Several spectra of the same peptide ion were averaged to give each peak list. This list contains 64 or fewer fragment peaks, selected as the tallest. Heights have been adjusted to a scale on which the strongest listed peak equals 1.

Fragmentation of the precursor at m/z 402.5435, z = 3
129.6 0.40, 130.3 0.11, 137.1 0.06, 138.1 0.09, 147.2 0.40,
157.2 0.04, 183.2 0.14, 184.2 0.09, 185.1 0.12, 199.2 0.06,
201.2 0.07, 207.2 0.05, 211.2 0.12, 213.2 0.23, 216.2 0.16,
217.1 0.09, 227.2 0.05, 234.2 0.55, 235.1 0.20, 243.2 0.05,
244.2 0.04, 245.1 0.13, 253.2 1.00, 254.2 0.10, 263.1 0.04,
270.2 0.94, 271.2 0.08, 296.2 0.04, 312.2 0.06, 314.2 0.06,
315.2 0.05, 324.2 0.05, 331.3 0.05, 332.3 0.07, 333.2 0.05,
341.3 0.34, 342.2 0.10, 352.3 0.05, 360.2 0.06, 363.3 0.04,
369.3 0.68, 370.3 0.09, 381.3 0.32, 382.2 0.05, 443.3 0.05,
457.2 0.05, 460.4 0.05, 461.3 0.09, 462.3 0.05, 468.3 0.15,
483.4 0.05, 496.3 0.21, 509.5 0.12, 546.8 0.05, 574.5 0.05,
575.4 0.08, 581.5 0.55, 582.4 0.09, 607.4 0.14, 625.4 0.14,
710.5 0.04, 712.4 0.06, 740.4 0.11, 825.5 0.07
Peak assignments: 147.2 y1 +K, 234.2 y2 +S, 381.3 y3 +F, 496.3 y4 +D, 625.4 y5 +E, 740.4 y6 +D, 546.8 y9 2+ +RVP, 270.2 b2 +LR, 369.3 b3 +V, 185.1 b3 2+, 581.5 b5 +PD, 710.5 b6 +E, 825.5 b7 +D, 216.2 y2-H2O, 363.3 y3-H2O, 607.4 y5-H2O, 253.2 b2-NH3, 352.3 b3-NH3, 341.3 a3, 370.3 b3 iso1, 382.2 y3 iso1, 582.4 b5 iso1
Candidate sequences:
1) LRVPDEDFSK (confidence 99%)
PTMs: none | Calculated monoisotopic mass: 1204.6088 Da

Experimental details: Material from Zea mays was analysed. Fragmentation = HCD. Fragments were measured at unit resolution, so match them within 0.5 m/z.